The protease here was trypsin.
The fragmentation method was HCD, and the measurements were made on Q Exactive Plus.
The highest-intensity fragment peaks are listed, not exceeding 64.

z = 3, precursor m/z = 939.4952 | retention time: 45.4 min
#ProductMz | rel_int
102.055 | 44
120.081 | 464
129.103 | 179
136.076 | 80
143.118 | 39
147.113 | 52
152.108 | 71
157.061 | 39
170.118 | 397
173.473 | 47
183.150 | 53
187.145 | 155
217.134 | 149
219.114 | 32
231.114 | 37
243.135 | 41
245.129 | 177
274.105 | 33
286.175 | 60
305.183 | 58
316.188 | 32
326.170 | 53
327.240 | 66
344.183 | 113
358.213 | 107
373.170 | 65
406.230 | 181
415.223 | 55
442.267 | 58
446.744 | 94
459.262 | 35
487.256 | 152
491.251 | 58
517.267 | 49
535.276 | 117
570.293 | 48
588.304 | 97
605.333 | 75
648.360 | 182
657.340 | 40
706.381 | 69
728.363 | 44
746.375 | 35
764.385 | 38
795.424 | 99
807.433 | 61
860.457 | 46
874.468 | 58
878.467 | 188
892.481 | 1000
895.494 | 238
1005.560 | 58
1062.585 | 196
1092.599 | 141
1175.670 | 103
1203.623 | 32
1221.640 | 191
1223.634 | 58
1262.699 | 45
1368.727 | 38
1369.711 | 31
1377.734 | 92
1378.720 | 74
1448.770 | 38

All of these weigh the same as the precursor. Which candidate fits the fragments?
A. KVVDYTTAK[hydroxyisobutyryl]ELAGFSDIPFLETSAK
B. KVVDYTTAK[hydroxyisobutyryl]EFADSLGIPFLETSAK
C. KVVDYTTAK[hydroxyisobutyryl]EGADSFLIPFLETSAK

B = KVVDYTTAK[hydroxyisobutyryl]EFADSLGIPFLETSAK.

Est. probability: 90%
Assigned peaks:
102.055 → imm. E
120.081 → imm. F
129.103 → y1-H2O+
136.076 → imm. Y
147.113 → y1+
217.134 → internal PF-CO
219.114 → internal FA
243.135 → internal LE
245.129 → internal PF
274.105 → internal ADS
286.175 → internal AK[hydroxyisobutyryl]
305.183 → y3+
316.188 → internal K[hydroxyisobutyryl]E-CO
326.170 → internal K[hydroxyisobutyryl]E-H2O
327.240 → b3+
344.183 → internal K[hydroxyisobutyryl]E
358.213 → internal IPF
373.170 → internal DSLG
406.230 → y4+
415.223 → internal AK[hydroxyisobutyryl]E
442.267 → b4+
446.744 → y8++
487.256 → internal PFLE
491.251 → internal K[hydroxyisobutyryl]EF
517.267 → y5-H2O+
535.276 → y5+
588.304 → b5-NH3+
605.333 → b5+
648.360 → y6+
706.381 → b6+
795.424 → y7+
807.433 → b7+
860.457 → b8-H2O+
874.468 → y8-H2O+
878.467 → b8+
892.481 → y8+
1005.560 → y9+
1062.585 → y10+
1092.599 → b9+
1175.670 → y11+
1203.623 → b10-H2O+
1221.640 → b10+
1262.699 → y12+
1377.734 → y13+
1448.770 → y14+